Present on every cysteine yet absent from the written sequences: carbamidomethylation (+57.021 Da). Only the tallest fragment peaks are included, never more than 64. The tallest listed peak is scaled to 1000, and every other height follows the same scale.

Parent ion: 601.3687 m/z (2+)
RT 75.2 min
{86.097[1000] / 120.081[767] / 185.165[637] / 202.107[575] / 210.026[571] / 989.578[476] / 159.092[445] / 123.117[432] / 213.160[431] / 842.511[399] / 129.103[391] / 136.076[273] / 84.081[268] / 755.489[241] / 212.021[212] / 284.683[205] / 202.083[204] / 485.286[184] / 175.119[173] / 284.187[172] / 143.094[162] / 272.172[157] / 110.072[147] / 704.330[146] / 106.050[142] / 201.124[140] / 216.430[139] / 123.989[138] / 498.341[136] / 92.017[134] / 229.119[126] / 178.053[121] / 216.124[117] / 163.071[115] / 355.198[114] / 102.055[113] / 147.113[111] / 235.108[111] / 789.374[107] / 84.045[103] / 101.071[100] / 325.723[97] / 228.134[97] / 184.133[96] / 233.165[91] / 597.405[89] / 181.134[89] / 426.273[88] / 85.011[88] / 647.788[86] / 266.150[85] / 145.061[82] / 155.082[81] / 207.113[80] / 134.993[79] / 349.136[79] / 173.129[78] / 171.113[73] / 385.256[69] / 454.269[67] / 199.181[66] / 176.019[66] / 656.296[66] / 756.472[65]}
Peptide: VLFSGTVLLPR
Conf.: 99%
Modified residues: none | Chemical formula: C57H96N14O14 | Theoretical neutral mass: 1200.7230 Da | Precursor error: -0.2 ppm | Intensity explained: 34% | Backbone bonds with an ion: 7 of 10 | Protein: AMP-activated protein kinase glycogen-binding domain-containing protein (Esi_0048_0004, D7G2J6) | Position in protein: 61-71
Fragment assignments: 86.097: imm L/I, 120.081: imm F, 185.165: a2, 989.578: y9, 213.160: b2, 842.511: y8, 175.119: y1, 272.172: y2, 498.341: y4, 597.405: y5, 385.256: y3

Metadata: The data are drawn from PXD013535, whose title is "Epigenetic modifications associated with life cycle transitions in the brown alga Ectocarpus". The sample was sourced from Ectocarpus siliculosus. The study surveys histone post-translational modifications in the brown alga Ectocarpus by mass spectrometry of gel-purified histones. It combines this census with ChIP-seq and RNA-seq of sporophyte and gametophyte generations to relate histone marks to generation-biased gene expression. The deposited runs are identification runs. Recorded for this sample: strain: Ec32; material: histones from isolated nuclei; extract: acid-extracted histones, SDS-PAGE gel band, protease digest. The digesting enzyme was trypsin. Recorded with HCD fragmentation (instrument: Q Exactive HF-X).